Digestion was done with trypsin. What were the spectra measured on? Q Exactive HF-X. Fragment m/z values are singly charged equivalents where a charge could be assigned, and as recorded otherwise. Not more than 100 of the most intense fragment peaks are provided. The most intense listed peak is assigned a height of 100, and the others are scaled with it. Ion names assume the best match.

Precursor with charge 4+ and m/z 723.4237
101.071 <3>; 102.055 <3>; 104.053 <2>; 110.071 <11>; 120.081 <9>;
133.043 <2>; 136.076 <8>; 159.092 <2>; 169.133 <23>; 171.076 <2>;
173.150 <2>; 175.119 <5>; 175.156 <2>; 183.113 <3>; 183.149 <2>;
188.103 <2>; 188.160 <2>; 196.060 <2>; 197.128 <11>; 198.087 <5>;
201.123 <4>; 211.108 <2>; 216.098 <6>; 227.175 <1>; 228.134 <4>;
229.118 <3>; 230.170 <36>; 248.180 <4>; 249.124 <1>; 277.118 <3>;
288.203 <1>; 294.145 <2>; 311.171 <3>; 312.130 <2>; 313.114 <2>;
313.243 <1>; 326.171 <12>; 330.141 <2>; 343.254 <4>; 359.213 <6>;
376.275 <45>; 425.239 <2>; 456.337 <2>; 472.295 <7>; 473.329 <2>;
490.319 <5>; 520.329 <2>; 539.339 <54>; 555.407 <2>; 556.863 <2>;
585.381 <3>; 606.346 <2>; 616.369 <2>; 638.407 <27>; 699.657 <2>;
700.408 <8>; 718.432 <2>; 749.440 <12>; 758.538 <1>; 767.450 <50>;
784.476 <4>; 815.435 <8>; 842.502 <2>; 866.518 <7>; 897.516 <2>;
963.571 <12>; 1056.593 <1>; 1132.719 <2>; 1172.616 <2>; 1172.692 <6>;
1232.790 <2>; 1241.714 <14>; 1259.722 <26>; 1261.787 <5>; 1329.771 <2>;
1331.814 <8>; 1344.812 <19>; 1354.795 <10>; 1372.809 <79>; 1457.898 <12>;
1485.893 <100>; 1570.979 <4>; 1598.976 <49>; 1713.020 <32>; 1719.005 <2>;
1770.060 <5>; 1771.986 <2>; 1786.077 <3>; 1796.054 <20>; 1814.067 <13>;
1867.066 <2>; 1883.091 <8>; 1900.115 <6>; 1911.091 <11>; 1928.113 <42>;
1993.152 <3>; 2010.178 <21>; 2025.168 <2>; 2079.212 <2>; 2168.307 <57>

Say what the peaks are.
376.275 y1 +K[+229.1629], 539.339 y2 +Y, 638.407 y3 +V, 767.450 y4 +E, 866.518 y5 +V, 963.571 y6 +P, 359.213 b1 +[+229.1629]-E, 472.295 b2 +I, 585.381 b3 +I, 700.408 b4 +D, 815.435 b5 +D, 1172.692 b6 +K[+229.1629], 1259.722 b7 +S, 1372.809 b8 +L, 1485.893 b9 +I, 1598.976 b10 +I, 1713.020 b11 +N, 1814.067 b12 +T, 1928.113 b13 +N, 2025.168 b14 +P, 749.440 y4-H2O, 1241.714 b7-H2O, 1354.795 b8-H2O, 1796.054 b12-H2O, 1911.091 b13-NH3, 1344.812 a8, 1457.898 a9, 1570.979 a10, 1786.077 a12, 1900.115 a13, 169.133 internal PV-CO, 183.113 internal SL-H2O, 188.103 internal NT-CO, 197.128 internal PV, 198.087 internal NT-H2O, 201.123 internal SL, 216.098 internal NT, 227.175 internal II, 228.134 internal IN, 229.118 internal ID, 311.171 internal NPV, 312.130 internal NTN-H2O, 326.171 internal PVE, 330.141 internal NTN, 425.239 internal PVEV, 102.055 imm E, 136.076 imm Y, 230.170 cleaved tag

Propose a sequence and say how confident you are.
[+229.1629]-EIIDDK[+229.1629]SLIINTNPVEVYK[+229.1629]
Confidence: firm, 99%

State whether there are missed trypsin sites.
The sequence shows 1: after K6.

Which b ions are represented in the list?
b1, b2, b3, b4, b5, b6, b7, b8, b9, b10, b11, b12, b13 and b14.